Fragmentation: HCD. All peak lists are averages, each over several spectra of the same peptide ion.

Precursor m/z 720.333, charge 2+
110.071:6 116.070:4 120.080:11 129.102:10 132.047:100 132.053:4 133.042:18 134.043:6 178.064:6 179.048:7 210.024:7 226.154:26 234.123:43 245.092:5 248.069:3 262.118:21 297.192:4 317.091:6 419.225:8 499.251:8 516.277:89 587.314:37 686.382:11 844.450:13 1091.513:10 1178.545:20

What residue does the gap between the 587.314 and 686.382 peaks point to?
They sit 99.068 apart, and that matches valine (V) (residue mass 99.068).

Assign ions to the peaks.
ion	m/z
y4	419.225
y5	516.277
y6	587.314
y7	686.382
y9	844.450
y11	1091.513
y12	1178.545
b2	262.118
y5-NH3	499.251
b2-NH3	245.092
a2	234.123
internal PK	226.154
internal SC[Carbamidomethyl]	248.069
internal APK	297.192
imm. F	120.080
imm. C(cam)	133.042

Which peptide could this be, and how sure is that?
NFSSC[Carbamidomethyl]SAVAPKTGN [0.99]

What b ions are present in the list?
b2.

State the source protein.
Keratin, type II cuticular Hb5 (KRT85, P78386), residues 17 to 30.